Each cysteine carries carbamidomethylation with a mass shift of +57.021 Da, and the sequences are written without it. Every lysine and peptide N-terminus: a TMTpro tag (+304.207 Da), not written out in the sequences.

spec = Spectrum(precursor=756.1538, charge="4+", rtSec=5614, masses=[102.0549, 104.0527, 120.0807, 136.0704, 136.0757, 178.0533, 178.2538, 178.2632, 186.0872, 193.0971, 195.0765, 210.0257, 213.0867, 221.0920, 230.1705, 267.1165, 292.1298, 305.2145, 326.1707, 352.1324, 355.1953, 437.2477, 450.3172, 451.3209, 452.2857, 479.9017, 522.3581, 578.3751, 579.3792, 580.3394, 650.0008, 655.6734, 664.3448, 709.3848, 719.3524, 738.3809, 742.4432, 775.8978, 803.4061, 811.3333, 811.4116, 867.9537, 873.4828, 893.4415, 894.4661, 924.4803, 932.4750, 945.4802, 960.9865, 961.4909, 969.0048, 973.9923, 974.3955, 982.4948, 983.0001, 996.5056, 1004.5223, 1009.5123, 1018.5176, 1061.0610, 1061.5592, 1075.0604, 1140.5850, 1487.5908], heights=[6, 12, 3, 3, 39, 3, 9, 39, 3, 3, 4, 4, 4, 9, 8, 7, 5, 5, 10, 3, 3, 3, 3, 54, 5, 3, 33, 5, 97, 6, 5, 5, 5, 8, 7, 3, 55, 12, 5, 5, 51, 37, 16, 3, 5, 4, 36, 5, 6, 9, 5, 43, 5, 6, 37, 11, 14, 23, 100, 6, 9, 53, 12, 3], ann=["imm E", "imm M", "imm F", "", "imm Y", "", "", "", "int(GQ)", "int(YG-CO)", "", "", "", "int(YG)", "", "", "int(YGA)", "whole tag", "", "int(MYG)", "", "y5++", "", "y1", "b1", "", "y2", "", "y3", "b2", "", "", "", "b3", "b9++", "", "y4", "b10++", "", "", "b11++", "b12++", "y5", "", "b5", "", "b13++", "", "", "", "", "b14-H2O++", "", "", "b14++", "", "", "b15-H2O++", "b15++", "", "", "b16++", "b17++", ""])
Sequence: FQEGQEEERLALETALMYGAK - 99%
PTMs: only the fixed ones
Precursor error: +2.9 ppm
Share of listed intensity explained: 78%
Bond coverage: 16 of 20
Source protein: Coagulation factor XIII A chain (F13a1, Q8BH61)
Location: 484-504
Organism: Mus musculus
Measured neutral mass: 3020.586 Da

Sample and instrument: The origin of the sample is Mus musculus. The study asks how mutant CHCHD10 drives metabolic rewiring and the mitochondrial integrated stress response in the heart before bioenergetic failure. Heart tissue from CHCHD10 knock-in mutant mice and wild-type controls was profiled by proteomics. Experimental condition: material: heart. Digest: trypsin. The instrument in this experiment was Orbitrap Fusion Lumos; ions were fragmented by HCD.